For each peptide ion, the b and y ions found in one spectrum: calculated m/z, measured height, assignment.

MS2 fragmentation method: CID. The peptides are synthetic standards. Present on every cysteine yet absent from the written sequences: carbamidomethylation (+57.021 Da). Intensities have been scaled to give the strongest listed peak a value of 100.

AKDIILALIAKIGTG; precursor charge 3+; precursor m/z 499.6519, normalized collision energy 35
mass:177.09 | height:1 | annotation:y2,
mass:200.14 | height:2 | annotation:b2,
mass:330.21 | height:25 | annotation:y7²⁺,
mass:347.19 | height:3 | annotation:y4,
mass:363.23 | height:8 | annotation:b7²⁺,
mass:386.75 | height:11 | annotation:y8²⁺,
mass:419.77 | height:48 | annotation:b8²⁺,
mass:422.27 | height:3 | annotation:y9²⁺,
mass:428.25 | height:1 | annotation:b4,
mass:475.29 | height:42 | annotation:y5,
mass:476.32 | height:68 | annotation:b9²⁺,
mass:478.81 | height:3 | annotation:y10²⁺,
mass:511.83 | height:14 | annotation:b10²⁺,
mass:541.33 | height:4 | annotation:b5,
mass:546.32 | height:100 | annotation:y6,
mass:575.88 | height:6 | annotation:b11²⁺,
mass:632.42 | height:5 | annotation:b12²⁺,
mass:654.42 | height:7 | annotation:b6,
mass:659.41 | height:51 | annotation:y7,
mass:660.93 | height:27 | annotation:b13²⁺,
mass:711.46 | height:9 | annotation:b14²⁺,
mass:725.46 | height:30 | annotation:b7,
mass:772.49 | height:6 | annotation:y8,
mass:838.54 | height:48 | annotation:b8,
mass:951.62 | height:1 | annotation:b9

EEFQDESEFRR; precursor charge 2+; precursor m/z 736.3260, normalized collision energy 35
mass:259.09 | height:8 | annotation:b2,
mass:347.69 | height:6 | annotation:y5²⁺,
mass:406.16 | height:3 | annotation:b3,
mass:412.21 | height:73 | annotation:y6²⁺,
mass:469.72 | height:7 | annotation:y7²⁺,
mass:478.29 | height:24 | annotation:y3,
mass:534.22 | height:8 | annotation:b4,
mass:607.33 | height:100 | annotation:y4,
mass:649.25 | height:33 | annotation:b5,
mass:671.80 | height:67 | annotation:y10²⁺,
mass:694.36 | height:35 | annotation:y5,
mass:778.29 | height:3 | annotation:b6,
mass:823.41 | height:68 | annotation:y6,
mass:865.32 | height:3 | annotation:b7,
mass:938.43 | height:5 | annotation:y7,
mass:994.36 | height:3 | annotation:b8,
mass:1066.49 | height:1 | annotation:y8,
mass:1297.53 | height:20 | annotation:b10

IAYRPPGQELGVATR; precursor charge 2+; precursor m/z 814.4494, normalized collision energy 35
mass:276.17 | height:1 | annotation:y2,
mass:347.20 | height:2 | annotation:y3,
mass:348.19 | height:2 | annotation:b3,
mass:446.27 | height:1 | annotation:y4,
mass:503.29 | height:4 | annotation:y5,
mass:504.29 | height:30 | annotation:b4,
mass:506.76 | height:1 | annotation:b9²⁺,
mass:514.28 | height:4 | annotation:y10²⁺,
mass:562.81 | height:35 | annotation:y11²⁺,
mass:591.82 | height:6 | annotation:b11²⁺,
mass:601.35 | height:1 | annotation:b5,
mass:616.38 | height:26 | annotation:y6,
mass:640.86 | height:4 | annotation:y12²⁺,
mass:641.35 | height:5 | annotation:b12²⁺,
mass:676.87 | height:2 | annotation:b13²⁺,
mass:698.40 | height:1 | annotation:b6,
mass:722.39 | height:6 | annotation:y13²⁺,
mass:727.39 | height:4 | annotation:b14²⁺,
mass:745.42 | height:4 | annotation:y7,
mass:755.42 | height:2 | annotation:b7,
mass:757.91 | height:6 | annotation:y14²⁺,
mass:873.48 | height:2 | annotation:y8,
mass:883.48 | height:4 | annotation:b8,
mass:930.50 | height:12 | annotation:y9,
mass:1012.52 | height:23 | annotation:b9,
mass:1027.55 | height:10 | annotation:y10,
mass:1124.61 | height:100 | annotation:y11,
mass:1125.61 | height:45 | annotation:b10,
mass:1182.63 | height:7 | annotation:b11,
mass:1281.69 | height:8 | annotation:b12,
mass:1352.73 | height:6 | annotation:b13,
mass:1453.78 | height:9 | annotation:b14

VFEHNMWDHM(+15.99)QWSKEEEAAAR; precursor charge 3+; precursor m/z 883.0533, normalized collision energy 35
mass:388.23 | height:19 | annotation:y4,
mass:495.75 | height:4 | annotation:y9²⁺,
mass:513.25 | height:15 | annotation:b4,
mass:517.27 | height:12 | annotation:y5,
mass:530.22 | height:4 | annotation:b8²⁺,
mass:588.79 | height:8 | annotation:y10²⁺,
mass:598.75 | height:4 | annotation:b9²⁺,
mass:627.29 | height:19 | annotation:b5,
mass:646.32 | height:15 | annotation:y6,
mass:652.82 | height:8 | annotation:y11²⁺,
mass:672.27 | height:8 | annotation:b10²⁺,
mass:726.33 | height:27 | annotation:y12²⁺,
mass:736.30 | height:38 | annotation:b11²⁺,
mass:758.33 | height:100 | annotation:b6,
mass:775.36 | height:54 | annotation:y7,
mass:794.86 | height:85 | annotation:y13²⁺,
mass:829.34 | height:27 | annotation:b12²⁺,
mass:852.38 | height:42 | annotation:y14²⁺,
mass:872.85 | height:12 | annotation:b13²⁺,
mass:903.45 | height:19 | annotation:y8,
mass:936.90 | height:12 | annotation:b14²⁺,
mass:944.41 | height:15 | annotation:b7,
mass:945.42 | height:46 | annotation:y15²⁺,
mass:990.49 | height:38 | annotation:y9,
mass:1001.42 | height:12 | annotation:b15²⁺,
mass:1010.94 | height:35 | annotation:y16²⁺,
mass:1059.44 | height:73 | annotation:b8,
mass:1065.94 | height:12 | annotation:b16²⁺,
mass:1067.96 | height:73 | annotation:y17²⁺,
mass:1130.46 | height:19 | annotation:b17²⁺,
mass:1136.49 | height:42 | annotation:y18²⁺,
mass:1176.56 | height:23 | annotation:y10,
mass:1196.49 | height:12 | annotation:b9,
mass:1201.50 | height:38 | annotation:b19²⁺,
mass:1237.02 | height:4 | annotation:b20²⁺,
mass:1274.54 | height:4 | annotation:y20²⁺,
mass:1304.62 | height:12 | annotation:y11,
mass:1343.53 | height:4 | annotation:b10

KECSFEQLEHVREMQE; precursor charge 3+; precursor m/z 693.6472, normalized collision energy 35
mass:258.14 | height:7 | annotation:b2,
mass:276.12 | height:3 | annotation:y2,
mass:391.16 | height:5 | annotation:b6²⁺,
mass:407.16 | height:1 | annotation:y3,
mass:418.18 | height:2 | annotation:b3,
mass:455.19 | height:1 | annotation:b7²⁺,
mass:464.72 | height:15 | annotation:y7²⁺,
mass:505.21 | height:2 | annotation:b4,
mass:511.73 | height:1 | annotation:b8²⁺,
mass:529.24 | height:2 | annotation:y8²⁺,
mass:576.26 | height:2 | annotation:b9²⁺,
mass:585.78 | height:4 | annotation:y9²⁺,
mass:644.78 | height:100 | annotation:b10²⁺,
mass:649.81 | height:6 | annotation:y10²⁺,
mass:652.28 | height:4 | annotation:b5,
mass:714.33 | height:4 | annotation:y11²⁺,
mass:772.37 | height:7 | annotation:b12²⁺,
mass:781.32 | height:9 | annotation:b6,
mass:787.87 | height:6 | annotation:y12²⁺,
mass:791.37 | height:22 | annotation:y6,
mass:831.38 | height:11 | annotation:y13²⁺,
mass:836.89 | height:11 | annotation:b13²⁺,
mass:902.41 | height:47 | annotation:b14²⁺,
mass:909.38 | height:10 | annotation:b7,
mass:911.40 | height:44 | annotation:y14²⁺,
mass:928.43 | height:24 | annotation:y7,
mass:966.44 | height:36 | annotation:b15²⁺,
mass:975.92 | height:65 | annotation:y15²⁺,
mass:1022.46 | height:5 | annotation:b8,
mass:1057.47 | height:9 | annotation:y8,
mass:1151.50 | height:9 | annotation:b9,
mass:1170.56 | height:3 | annotation:y9

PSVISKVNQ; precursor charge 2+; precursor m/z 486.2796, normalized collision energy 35
mass:147.08 | height:8 | annotation:y1,
mass:185.09 | height:25 | annotation:b2,
mass:261.12 | height:10 | annotation:y2,
mass:284.16 | height:38 | annotation:b3,
mass:360.19 | height:4 | annotation:y3,
mass:394.24 | height:2 | annotation:y7²⁺,
mass:397.24 | height:29 | annotation:b4,
mass:413.25 | height:5 | annotation:b8²⁺,
mass:437.75 | height:11 | annotation:y8²⁺,
mass:575.31 | height:87 | annotation:y5,
mass:612.37 | height:7 | annotation:b6,
mass:688.40 | height:100 | annotation:y6,
mass:711.44 | height:14 | annotation:b7,
mass:787.47 | height:62 | annotation:y7,
mass:825.48 | height:21 | annotation:b8,
mass:874.50 | height:27 | annotation:y8

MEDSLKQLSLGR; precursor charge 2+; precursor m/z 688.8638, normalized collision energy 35
mass:232.14 | height:6 | annotation:y2,
mass:261.09 | height:8 | annotation:b2,
mass:345.22 | height:9 | annotation:y3,
mass:376.12 | height:11 | annotation:b3,
mass:401.25 | height:6 | annotation:y7²⁺,
mass:416.70 | height:1 | annotation:b7²⁺,
mass:432.26 | height:37 | annotation:y4,
mass:457.79 | height:4 | annotation:y8²⁺,
mass:463.15 | height:11 | annotation:b4,
mass:501.31 | height:30 | annotation:y9²⁺,
mass:545.34 | height:51 | annotation:y5,
mass:558.82 | height:78 | annotation:y10²⁺,
mass:573.30 | height:2 | annotation:b10²⁺,
mass:576.23 | height:11 | annotation:b5,
mass:601.81 | height:2 | annotation:b11²⁺,
mass:623.34 | height:20 | annotation:y11²⁺,
mass:673.40 | height:100 | annotation:y6,
mass:704.33 | height:3 | annotation:b6,
mass:801.49 | height:85 | annotation:y7,
mass:832.39 | height:15 | annotation:b7,
mass:914.58 | height:17 | annotation:y8,
mass:945.47 | height:14 | annotation:b8,
mass:1001.61 | height:18 | annotation:y9,
mass:1032.50 | height:5 | annotation:b9,
mass:1116.64 | height:16 | annotation:y10,
mass:1145.59 | height:4 | annotation:b10,
mass:1202.61 | height:4 | annotation:b11,
mass:1245.68 | height:3 | annotation:y11